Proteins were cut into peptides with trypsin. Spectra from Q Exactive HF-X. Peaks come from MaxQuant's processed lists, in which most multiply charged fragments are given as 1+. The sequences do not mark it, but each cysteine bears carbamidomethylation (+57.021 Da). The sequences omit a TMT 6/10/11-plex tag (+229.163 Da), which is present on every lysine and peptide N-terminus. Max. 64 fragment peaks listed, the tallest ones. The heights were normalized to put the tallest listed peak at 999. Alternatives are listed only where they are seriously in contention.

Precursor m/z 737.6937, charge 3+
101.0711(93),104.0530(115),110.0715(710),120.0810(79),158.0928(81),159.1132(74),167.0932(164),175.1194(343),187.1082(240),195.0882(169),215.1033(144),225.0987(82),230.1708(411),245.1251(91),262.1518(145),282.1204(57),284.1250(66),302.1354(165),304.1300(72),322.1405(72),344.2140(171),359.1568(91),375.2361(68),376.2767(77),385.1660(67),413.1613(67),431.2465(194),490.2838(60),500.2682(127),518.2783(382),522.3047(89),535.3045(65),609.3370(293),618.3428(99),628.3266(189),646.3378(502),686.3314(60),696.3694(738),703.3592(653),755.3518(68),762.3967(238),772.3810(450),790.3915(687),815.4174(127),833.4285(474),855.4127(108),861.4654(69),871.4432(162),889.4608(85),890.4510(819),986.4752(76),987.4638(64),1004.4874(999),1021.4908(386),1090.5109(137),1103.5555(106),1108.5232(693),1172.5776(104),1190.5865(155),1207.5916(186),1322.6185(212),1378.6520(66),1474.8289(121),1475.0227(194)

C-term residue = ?
Arginine, written R.

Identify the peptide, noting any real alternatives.
NSSQGSVDVSMGHSSFISR (prob. 99%)

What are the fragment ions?
m/z 1004.4874: b8
m/z 890.4510: y8
m/z 696.3694: y6
m/z 110.0715: imm H
m/z 1108.5232: y10
m/z 790.3915: b6
m/z 703.3592: b5
m/z 646.3378: b4
m/z 833.4285: y7
m/z 772.3810: b6-18
m/z 230.1708: tag ion
m/z 1021.4908: y9
m/z 518.2783: b3
m/z 175.1194: y1
m/z 609.3370: y5
m/z 187.1082: internal SV
m/z 762.3967: a6
m/z 1322.6185: y12
m/z 431.2465: b2
m/z 628.3266: b4-18
m/z 1207.5916: y11
m/z 344.2140: b1
m/z 195.0882: internal GH
m/z 302.1354: internal SVD
m/z 167.0932: internal GH-28
m/z 871.4432: b7-18
m/z 1190.5865: b10
m/z 262.1518: y2
m/z 215.1033: internal VD
m/z 1090.5109: y10-18
m/z 500.2682: b3-18
m/z 815.4174: y7-18
m/z 104.0530: imm M
m/z 1103.5555: b9
m/z 1172.5776: b10-18
m/z 618.3428: a4
m/z 101.0711: imm Q
m/z 245.1251: y2-17
m/z 359.1568: internal GSVD
m/z 522.3047: y4
m/z 889.4608: b7
m/z 225.0987: internal HS
m/z 158.0928: y1-17
m/z 120.0810: imm F
m/z 986.4752: b8-18
m/z 159.1132: internal SV-28
m/z 322.1405: internal SSF
m/z 304.1300: internal SSF-18
m/z 861.4654: a7
m/z 375.2361: y3
m/z 413.1613: internal SMGH
m/z 284.1250: internal SVD-18
m/z 1378.6520: b12
m/z 987.4638: b8-17
m/z 686.3314: b5-17
m/z 490.2838: a3
m/z 282.1204: internal GHS

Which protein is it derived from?
Forkhead box protein K2 (FOXK2, Q01167), residues 59 to 77.